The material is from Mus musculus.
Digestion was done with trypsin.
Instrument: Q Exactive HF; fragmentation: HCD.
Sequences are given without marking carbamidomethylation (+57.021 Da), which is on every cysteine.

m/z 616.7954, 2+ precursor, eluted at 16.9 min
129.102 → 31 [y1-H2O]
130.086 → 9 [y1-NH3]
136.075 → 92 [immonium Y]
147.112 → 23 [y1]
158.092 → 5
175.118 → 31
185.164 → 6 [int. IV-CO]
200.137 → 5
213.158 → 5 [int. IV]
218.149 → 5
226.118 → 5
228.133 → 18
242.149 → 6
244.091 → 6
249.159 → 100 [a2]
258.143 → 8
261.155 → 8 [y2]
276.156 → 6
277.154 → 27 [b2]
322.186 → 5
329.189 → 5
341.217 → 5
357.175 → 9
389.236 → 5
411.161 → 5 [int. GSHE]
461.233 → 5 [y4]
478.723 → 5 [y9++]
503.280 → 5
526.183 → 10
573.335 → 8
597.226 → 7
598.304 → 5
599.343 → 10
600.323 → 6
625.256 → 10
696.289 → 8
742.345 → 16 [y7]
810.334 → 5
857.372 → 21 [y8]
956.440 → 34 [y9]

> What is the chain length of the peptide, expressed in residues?
11 residues long.

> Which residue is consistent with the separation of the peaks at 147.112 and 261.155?
A gap of 114.043 fits asparagine (N), residue mass 114.043.

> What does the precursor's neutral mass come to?
1231.576 Da, i.e. (m/z − 1.00728) × 2.

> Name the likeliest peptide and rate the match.
YIVN[Deamidated]GSHEANK
How sure: 0.99
Competing matches: nothing close

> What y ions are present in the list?
y1, y2, y4, y7, y8 and y9.

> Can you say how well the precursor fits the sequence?
Theory gives m/z 616.7989; the error is then -5.7 ppm.

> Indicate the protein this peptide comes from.
Eukaryotic translation initiation factor 5 (Eif5, P59325), residues 74 to 84.

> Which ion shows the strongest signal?
m/z 249.159 is due to a2, that is, the first 2 residues (YI), charge 1+, minus CO.